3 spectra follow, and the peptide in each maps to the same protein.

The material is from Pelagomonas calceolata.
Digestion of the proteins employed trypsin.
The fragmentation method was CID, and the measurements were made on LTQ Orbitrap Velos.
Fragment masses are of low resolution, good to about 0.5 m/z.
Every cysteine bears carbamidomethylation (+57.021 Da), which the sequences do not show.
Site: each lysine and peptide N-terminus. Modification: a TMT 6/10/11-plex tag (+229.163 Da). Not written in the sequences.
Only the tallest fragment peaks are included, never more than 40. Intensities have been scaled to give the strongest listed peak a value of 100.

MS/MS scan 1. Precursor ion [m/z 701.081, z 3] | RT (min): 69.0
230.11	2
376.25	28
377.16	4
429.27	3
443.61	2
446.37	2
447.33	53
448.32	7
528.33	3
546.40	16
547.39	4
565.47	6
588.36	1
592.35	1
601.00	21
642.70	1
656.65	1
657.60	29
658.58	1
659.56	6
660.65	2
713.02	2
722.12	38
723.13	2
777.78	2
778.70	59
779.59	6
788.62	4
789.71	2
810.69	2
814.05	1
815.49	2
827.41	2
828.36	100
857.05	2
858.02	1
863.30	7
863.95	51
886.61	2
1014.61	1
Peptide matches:
1) TLSVNAAQDAIELVAK - firm, 99%
Marked peaks: 376.25 -> y1 | 447.33 -> y2 | 546.40 -> y3 | 659.56 -> y4 | 788.62 -> y5 | 815.49 -> b6 | 1014.61 -> b8 | 565.47 -> b9^2+ | 601.00 -> b10^2+ | 657.60 -> b11^2+ | 722.12 -> b12^2+ | 778.70 -> b13^2+ | 828.36 -> b14^2+ | 863.95 -> b15^2+ | 429.27 -> y2-H2O | 528.33 -> y3-H2O | 377.16 -> y1 13C | 448.32 -> y2 13C | 547.39 -> y3 13C | 660.65 -> y4 13C | 789.71 -> y5 13C

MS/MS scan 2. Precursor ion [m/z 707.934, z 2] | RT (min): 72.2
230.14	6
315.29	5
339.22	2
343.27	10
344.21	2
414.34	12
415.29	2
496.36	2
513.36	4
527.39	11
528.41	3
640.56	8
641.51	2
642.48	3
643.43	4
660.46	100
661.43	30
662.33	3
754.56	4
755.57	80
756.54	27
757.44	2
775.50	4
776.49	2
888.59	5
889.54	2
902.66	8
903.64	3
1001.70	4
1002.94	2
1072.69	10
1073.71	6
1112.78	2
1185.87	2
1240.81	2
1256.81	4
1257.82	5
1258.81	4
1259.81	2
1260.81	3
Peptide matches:
1) IALLDFPLQR - firm, 99%
Marked peaks: 513.36 -> y4 | 660.46 -> y5 | 775.50 -> y6 | 888.59 -> y7 | 1001.70 -> y8 | 1072.69 -> y9 | 343.27 -> b1 | 414.34 -> b2 | 527.39 -> b3 | 640.56 -> b4 | 755.57 -> b5 | 902.66 -> b6 | 1112.78 -> b8 | 1240.81 -> b9 | 496.36 -> y4-NH3 | 642.48 -> y5-H2O | 643.43 -> y5-NH3 | 315.29 -> a1 | 415.29 -> b2 13C | 528.41 -> b3 13C | 641.51 -> b4 13C | 661.43 -> y5 13C | 756.54 -> b5 13C | 776.49 -> y6 13C | 889.54 -> y7 13C | 903.64 -> b6 13C | 1073.71 -> y9 13C

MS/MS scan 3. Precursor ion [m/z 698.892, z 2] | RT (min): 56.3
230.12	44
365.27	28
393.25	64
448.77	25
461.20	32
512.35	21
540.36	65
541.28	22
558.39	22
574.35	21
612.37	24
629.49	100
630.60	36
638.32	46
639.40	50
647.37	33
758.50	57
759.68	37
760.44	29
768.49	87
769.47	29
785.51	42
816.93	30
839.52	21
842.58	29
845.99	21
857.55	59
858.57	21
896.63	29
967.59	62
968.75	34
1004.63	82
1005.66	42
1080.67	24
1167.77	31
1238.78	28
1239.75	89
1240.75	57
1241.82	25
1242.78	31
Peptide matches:
1) YFVEAGALAAR - firm, 99%
Marked peaks: 558.39 -> y6 | 629.49 -> y7 | 758.50 -> y8 | 857.55 -> y9 | 1004.63 -> y10 | 393.25 -> b1 | 540.36 -> b2 | 639.40 -> b3 | 768.49 -> b4 | 839.52 -> b5 | 896.63 -> b6 | 967.59 -> b7 | 1080.67 -> b8 | 612.37 -> y7-NH3 | 365.27 -> a1 | 512.35 -> a2 | 541.28 -> b2 13C | 630.60 -> y7 13C | 769.47 -> b4 13C | 858.57 -> y9 13C | 968.75 -> b7 13C | 1005.66 -> y10 13C

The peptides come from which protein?
T-complex protein 1 subunit alpha (PECAL_6P09820, A0A8J2X4R9).

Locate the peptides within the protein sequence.
IALLDFPLQR (233-242), YFVEAGALAAR (298-308), TLSVNAAQDAIELVAK (450-465).

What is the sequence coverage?
Out of 538 residues, 37; that is 7%.